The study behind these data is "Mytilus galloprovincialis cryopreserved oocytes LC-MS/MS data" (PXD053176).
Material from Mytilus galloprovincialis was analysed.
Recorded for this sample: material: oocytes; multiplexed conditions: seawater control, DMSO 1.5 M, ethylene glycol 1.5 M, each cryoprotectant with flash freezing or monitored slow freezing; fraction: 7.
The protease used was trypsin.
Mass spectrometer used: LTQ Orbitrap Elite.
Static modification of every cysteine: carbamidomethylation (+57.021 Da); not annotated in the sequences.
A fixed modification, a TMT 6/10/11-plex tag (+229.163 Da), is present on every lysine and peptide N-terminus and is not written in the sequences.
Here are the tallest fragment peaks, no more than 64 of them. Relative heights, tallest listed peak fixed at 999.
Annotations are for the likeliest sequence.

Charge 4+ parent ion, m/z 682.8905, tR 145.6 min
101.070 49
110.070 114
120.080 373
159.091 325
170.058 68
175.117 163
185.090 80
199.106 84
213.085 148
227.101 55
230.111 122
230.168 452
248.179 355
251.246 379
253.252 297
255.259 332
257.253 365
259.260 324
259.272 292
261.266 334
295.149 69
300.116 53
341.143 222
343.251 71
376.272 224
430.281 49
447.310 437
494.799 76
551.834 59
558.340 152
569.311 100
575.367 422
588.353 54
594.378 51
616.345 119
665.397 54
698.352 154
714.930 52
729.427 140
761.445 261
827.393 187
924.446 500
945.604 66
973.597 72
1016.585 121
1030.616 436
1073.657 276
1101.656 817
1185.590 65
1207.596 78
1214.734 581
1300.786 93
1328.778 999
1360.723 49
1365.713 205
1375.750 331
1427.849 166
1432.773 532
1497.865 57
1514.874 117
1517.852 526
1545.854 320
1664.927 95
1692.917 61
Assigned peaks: y1 376.27; y2 447.31; y3 575.37; y4 761.45; b5 973.60; b6 1030.62; b7 1101.66; b8 1214.73; b9 1328.78; b10 1427.85; b11 1514.87; y2-NH3 430.28; y3-NH3 558.34; b11-NH3 1497.87; a5 945.60; a7 1073.66; a9 1300.79; internal-SPD 300.12; internal-PDQ 341.14; Q immonium 101.07; W immonium 159.09; tag ion 230.17
Putative peptide: KGDTLGALNVSPDQLWQAK - 0.99
Intensity explained: 44%
Organism: Mytilus galloprovincialis